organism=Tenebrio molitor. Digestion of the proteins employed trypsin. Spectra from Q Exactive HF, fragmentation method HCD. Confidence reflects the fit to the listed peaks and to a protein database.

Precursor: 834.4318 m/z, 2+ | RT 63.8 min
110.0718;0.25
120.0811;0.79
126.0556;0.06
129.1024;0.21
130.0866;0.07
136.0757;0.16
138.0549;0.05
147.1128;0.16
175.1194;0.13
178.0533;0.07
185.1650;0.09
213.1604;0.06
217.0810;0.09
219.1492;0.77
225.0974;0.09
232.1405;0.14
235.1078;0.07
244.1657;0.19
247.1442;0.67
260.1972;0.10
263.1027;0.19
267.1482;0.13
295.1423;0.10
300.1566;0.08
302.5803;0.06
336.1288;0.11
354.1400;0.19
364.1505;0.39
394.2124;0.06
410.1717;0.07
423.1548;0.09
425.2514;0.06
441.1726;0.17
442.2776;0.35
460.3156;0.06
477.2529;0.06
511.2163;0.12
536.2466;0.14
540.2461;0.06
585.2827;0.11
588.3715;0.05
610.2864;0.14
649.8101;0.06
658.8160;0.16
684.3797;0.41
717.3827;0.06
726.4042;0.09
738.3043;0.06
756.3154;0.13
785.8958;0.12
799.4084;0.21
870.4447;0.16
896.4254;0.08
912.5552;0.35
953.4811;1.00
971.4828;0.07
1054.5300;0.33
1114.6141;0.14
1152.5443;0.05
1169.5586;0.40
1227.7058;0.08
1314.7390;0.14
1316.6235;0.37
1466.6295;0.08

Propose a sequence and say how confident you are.
#1 SEHSISDPQVQSILK: 99%

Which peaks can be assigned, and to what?
y8	912.56
imm H	110.07
y1-H2O	129.10
b3	354.14
b4	441.17
y1	147.11
y12	1314.74
y10	1114.61
b5-H2O	536.25
b7	756.32
b3-H2O	336.13
y2	260.20
y13++	726.40
b2	217.08
b4-H2O	423.15
y11	1227.71
y1-NH3	130.09
b7-H2O	738.30
y4	460.32
y13-H2O++	717.38
y5	588.37

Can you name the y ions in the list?
y1, y2, y4, y5, y8, y10, y11, y12 and y13.